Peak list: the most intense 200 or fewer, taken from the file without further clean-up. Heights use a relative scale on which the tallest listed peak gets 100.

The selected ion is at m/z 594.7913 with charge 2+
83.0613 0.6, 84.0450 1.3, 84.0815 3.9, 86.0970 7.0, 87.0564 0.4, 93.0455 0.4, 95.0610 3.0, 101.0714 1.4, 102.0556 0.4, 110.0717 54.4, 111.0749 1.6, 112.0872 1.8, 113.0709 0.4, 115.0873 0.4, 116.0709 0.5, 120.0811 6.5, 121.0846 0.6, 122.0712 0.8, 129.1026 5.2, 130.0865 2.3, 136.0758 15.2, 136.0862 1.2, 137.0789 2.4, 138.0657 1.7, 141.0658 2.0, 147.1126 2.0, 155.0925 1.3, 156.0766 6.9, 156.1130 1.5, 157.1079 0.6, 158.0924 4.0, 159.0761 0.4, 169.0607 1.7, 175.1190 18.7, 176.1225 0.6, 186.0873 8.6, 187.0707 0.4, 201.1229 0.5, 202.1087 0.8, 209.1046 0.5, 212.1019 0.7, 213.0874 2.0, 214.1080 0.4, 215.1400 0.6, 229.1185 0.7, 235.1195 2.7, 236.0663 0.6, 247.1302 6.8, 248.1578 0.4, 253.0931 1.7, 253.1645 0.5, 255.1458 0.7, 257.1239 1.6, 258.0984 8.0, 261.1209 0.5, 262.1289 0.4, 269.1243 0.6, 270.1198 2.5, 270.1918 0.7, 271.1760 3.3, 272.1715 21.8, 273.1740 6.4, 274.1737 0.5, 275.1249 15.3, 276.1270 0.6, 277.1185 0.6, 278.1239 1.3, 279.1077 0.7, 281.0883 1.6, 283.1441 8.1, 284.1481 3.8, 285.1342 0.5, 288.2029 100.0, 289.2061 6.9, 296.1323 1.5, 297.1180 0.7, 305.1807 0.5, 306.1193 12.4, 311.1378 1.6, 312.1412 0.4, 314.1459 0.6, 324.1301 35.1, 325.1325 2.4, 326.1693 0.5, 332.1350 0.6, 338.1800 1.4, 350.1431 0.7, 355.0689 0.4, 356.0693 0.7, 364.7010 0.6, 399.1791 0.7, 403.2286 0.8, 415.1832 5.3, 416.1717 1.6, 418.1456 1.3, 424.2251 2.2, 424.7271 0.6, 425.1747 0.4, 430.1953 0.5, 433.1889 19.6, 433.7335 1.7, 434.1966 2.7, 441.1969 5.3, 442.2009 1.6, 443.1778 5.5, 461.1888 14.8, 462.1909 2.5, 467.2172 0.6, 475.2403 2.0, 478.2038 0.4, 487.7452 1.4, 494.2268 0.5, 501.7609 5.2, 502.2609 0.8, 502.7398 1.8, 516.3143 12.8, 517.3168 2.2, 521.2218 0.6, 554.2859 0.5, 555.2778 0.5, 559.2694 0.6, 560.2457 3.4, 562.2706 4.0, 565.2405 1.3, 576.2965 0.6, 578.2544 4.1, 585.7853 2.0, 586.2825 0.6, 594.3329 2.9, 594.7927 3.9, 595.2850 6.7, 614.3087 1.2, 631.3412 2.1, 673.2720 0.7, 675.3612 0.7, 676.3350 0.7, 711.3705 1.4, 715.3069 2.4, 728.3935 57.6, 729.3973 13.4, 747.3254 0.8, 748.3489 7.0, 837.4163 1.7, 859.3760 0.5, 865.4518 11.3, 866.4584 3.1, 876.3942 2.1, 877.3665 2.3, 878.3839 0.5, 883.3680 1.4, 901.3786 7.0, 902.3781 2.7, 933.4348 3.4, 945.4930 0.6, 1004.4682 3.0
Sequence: ADHHPDIDIR
Confidence: firm
Formula: C50H77N17O17; Calculated monoisotopic mass: 1187.5683 Da; Mass error: -0.2 ppm; Share of listed intensity explained: 66%; Bonds covered: 9 of 9; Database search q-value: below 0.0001; Protein: Putative pterin-4-alpha-carbinolamine dehydratase (MXAN_6773, Q1CXI3); Residues whose order the peaks leave open: none
Assigned peaks: [(175.1190, "y1"), (288.2029, "y2"), (403.2286, "y3"), (516.3143, "y4"), (631.3412, "y5"), (728.3935, "y6"), (364.7010, "y6++"), (865.4518, "y7"), (501.7609, "y8++"), (559.2694, "y9++"), (187.0707, "b2"), (324.1301, "b3"), (461.1888, "b4"), (673.2720, "b6"), (901.3786, "b8"), (157.1079, "y1-H2O"), (158.0924, "y1-NH3"), (270.1918, "y2-H2O"), (271.1760, "y2-NH3"), (614.3087, "y5-NH3"), (711.3705, "y6-NH3"), (424.2251, "y7-H2O++"), (169.0607, "b2-H2O"), (306.1193, "b3-H2O"), (443.1778, "b4-H2O"), (883.3680, "b8-H2O"), (159.0761, "a2"), (296.1323, "a3"), (585.7853, "p-H2O++"), (594.7927, "p++"), (201.1229, "int DI-CO"), (213.0874, "int PD"), (229.1185, "int DI"), (235.1195, "int HP"), (247.1302, "int HH-CO"), (253.0931, "int DH"), (275.1249, "int HH"), (326.1693, "int PDI"), (350.1431, "int HPD"), (441.1969, "int PDID"), (554.2859, "int PDIDI"), (86.0970, "immonium L/I"), (110.0717, "immonium H"), (112.0872, "immonium R-NH3"), (111.0749, "immonium H iso1"), (176.1225, "y1 iso1"), (276.1270, "int HH iso1"), (289.2061, "y2 iso1"), (325.1325, "b3 iso1"), (424.7271, "y7-H2O++ iso1"), (442.2009, "int PDID iso1"), (462.1909, "b4 iso1"), (502.2609, "y8++ iso1"), (517.3168, "y4 iso1"), (586.2825, "p-H2O++ iso1"), (729.3973, "y6 iso1"), (866.4584, "y7 iso1"), (902.3781, "b8 iso1")]

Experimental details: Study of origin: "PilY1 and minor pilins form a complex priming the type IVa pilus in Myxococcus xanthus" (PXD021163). Organism of origin: Myxococcus xanthus DK 1622. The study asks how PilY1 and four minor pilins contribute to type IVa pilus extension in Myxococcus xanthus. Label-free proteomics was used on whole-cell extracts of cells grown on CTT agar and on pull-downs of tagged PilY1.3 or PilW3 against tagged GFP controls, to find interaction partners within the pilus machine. The proteins were cleaved with trypsin. Measurements were performed with Q Exactive as the instrument.